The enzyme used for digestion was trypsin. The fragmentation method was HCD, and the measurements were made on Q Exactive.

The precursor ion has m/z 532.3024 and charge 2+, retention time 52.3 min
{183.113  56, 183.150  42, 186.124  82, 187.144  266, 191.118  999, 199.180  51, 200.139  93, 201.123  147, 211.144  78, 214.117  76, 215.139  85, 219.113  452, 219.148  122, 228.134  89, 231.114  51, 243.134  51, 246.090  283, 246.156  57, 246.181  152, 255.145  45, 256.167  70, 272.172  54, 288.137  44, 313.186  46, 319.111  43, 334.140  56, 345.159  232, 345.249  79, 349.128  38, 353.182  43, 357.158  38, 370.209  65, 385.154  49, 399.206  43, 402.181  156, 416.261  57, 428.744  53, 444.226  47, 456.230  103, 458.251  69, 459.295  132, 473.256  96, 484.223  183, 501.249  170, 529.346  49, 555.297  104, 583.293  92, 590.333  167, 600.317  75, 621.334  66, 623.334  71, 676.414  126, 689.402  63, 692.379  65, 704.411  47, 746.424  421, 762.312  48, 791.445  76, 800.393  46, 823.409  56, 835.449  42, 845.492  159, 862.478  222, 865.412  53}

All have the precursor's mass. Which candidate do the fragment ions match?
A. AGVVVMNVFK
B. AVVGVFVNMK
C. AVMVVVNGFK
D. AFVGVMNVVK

D = AFVGVMNVVK. b and y ions with a match: 1 for A, 0 for B, 0 for C and 8 for D.

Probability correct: 99%
Assignments:
  191.118 a2+
  219.113 b2+
  746.424 y7+
  345.159 int. VMN
  590.333 y5+
  845.492 y8+
  402.181 int. GVMN
  246.181 y2+
  459.295 y4+
  345.249 y3+
  256.167 int. VGV
  689.402 y6+
  444.226 int. VMNV
  313.186 int. NVV
  288.137 int. GVM